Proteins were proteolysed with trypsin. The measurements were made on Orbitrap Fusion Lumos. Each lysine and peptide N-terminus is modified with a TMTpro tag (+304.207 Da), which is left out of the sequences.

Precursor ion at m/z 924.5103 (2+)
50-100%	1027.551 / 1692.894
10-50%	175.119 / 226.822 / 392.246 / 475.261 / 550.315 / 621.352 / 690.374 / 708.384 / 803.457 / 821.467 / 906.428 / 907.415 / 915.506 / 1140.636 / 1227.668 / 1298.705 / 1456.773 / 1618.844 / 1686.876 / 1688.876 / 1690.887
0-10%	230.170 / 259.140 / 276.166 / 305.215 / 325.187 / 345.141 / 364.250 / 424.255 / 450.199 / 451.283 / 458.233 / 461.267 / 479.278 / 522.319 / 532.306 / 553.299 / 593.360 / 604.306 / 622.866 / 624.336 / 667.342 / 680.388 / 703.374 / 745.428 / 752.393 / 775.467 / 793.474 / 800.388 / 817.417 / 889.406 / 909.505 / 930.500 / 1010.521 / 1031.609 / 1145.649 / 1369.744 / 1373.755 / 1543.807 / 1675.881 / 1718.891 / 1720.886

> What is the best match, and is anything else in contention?
SSAASIPLNVEAQTR
Conf.: 0.99

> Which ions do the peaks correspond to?
y1 +R at 175.119; y2 +T at 276.166; y4 +AQ at 475.261; y5 +E at 604.306; y6 +V at 703.374; y7 +N at 817.417; y8 +L at 930.500; y9 +P at 1027.551; y10 +I at 1140.636; y11 +S at 1227.668; y12 +A at 1298.705; y13 +A at 1369.744; y14 +S at 1456.773; b1 +S at 392.246; b2 +S at 479.278; b3 +A at 550.315; b4 +A at 621.352; b5 +S at 708.384; b6 +I at 821.467; b8 +PL at 1031.609; b9 +N at 1145.649; b11 +VE at 1373.755; y2-NH3 at 259.140; y4-NH3 at 458.233; y7-NH3 at 800.388; y9-NH3 at 1010.521; b2-H2O at 461.267; b3-H2O at 532.306; b5-H2O at 690.374; b6-H2O at 803.457; a1 at 364.250; a2 at 451.283; a3 at 522.319; a4 at 593.360; a5 at 680.388; a6 at 793.474; parent-H2O²⁺ at 915.506; internal PLN at 325.187; internal PLNV at 424.255; internal PLNVE at 553.299; internal PLNVEA at 624.336; tag ion at 305.215

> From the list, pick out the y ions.
y1, y2, y4, y5, y6, y7, y8, y9, y10, y11, y12, y13 and y14.